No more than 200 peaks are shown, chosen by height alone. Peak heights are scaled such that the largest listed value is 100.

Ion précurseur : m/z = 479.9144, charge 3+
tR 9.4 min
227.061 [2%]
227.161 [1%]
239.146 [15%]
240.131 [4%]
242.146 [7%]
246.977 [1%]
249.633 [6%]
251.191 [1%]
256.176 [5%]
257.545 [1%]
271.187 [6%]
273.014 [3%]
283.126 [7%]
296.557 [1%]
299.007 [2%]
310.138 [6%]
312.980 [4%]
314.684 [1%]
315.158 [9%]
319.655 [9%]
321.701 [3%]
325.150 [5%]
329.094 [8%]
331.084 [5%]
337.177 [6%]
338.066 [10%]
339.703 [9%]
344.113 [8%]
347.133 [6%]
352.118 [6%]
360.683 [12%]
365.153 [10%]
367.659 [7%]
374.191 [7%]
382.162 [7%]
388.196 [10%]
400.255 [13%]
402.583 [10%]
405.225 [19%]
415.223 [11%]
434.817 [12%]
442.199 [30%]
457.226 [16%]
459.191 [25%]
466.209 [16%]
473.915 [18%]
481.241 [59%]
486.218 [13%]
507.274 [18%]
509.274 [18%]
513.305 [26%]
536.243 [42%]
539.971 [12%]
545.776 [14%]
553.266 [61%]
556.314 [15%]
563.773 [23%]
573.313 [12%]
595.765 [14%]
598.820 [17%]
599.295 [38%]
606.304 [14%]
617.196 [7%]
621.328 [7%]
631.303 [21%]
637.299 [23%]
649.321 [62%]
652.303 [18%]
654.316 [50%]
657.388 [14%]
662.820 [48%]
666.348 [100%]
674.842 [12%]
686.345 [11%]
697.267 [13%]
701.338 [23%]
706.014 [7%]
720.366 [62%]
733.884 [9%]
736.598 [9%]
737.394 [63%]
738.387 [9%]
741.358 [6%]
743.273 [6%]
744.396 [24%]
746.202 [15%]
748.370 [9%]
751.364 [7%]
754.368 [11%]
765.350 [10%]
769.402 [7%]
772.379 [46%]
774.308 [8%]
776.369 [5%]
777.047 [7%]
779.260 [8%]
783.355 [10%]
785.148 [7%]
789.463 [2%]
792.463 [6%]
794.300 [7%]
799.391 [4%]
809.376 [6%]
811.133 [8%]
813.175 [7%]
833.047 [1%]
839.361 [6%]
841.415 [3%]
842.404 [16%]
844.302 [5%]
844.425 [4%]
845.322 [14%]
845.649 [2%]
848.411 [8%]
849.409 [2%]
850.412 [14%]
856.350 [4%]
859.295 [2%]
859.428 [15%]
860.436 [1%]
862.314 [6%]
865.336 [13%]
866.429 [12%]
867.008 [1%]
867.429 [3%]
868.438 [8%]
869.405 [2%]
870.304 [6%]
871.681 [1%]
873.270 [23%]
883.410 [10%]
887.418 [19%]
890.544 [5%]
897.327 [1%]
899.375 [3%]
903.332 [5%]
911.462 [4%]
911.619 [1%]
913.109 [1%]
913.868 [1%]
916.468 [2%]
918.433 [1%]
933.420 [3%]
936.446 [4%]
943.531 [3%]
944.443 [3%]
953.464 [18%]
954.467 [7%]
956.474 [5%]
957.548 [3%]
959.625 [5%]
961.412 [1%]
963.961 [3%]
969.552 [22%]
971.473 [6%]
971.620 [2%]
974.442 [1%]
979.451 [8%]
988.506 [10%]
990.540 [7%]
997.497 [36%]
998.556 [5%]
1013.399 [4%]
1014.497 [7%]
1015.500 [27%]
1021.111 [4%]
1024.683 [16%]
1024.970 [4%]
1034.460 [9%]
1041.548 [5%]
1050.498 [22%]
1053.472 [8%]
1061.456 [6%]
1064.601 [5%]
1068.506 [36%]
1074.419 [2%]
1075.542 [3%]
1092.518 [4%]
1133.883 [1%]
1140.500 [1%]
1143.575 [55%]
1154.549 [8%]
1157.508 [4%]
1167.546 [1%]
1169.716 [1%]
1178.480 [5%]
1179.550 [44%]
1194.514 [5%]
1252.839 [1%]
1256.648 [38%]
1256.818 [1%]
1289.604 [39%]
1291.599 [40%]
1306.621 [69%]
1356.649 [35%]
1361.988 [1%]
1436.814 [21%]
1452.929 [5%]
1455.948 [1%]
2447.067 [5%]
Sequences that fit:
1. LQKDSEAIRSQY 99%
Modifications: none
Chemical formula: C61H100N18O22
Calculated monoisotopic mass: 1436.7260 Da
Error: -3.2 ppm
Matched intensity: 36%
Cleavages seen: 11 of 11
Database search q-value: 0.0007
Protein: 55 kDa erythrocyte membrane protein (MPP1, Q00013)
Protein positions: 415-426
Protein's organism: Homo sapiens
Order not fixed by the main ion series: none
Fragment ions:
ion	m/z
b2+	242.15
y2+	310.14
y6-NH3++	360.68
p-H2O+++	473.92
y4-NH3+	536.24
y4+	553.27
y5-NH3+	649.32
y11-NH3++	654.32
y11++	662.82
y5+	666.35
b6+	701.34
y6-NH3+	720.37
y6+	737.39
y6+ M+1	738.39
b7-H2O+	754.37
b7+	772.38
y7-H2O+	848.41
y7-H2O+ M+1	849.41
y7+	866.43
y7+ M+1	867.43
b8-NH3+	868.44
y8-NH3+	936.45
y8+	953.46
y8+ M+1	954.47
b9+	1041.55
y9-H2O+	1050.50
y9+	1068.51
y10-NH3+	1179.55
b11+	1256.65
y11-H2O+	1306.62

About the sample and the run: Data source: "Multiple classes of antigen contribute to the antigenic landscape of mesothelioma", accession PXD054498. This one is from Homo sapiens. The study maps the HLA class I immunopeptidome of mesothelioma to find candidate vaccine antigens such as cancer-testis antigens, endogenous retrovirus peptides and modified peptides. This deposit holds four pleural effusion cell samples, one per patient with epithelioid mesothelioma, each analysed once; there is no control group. Conditions of this sample: material: pleural effusion cells; clinical group: epithelioid malignant pleural mesothelioma; extract: HLA class I peptides (W6/32 immunoprecipitation). Measurement was carried out with no protease digestion. Measurements were performed with Bruker Daltonics timsTOF series as the instrument.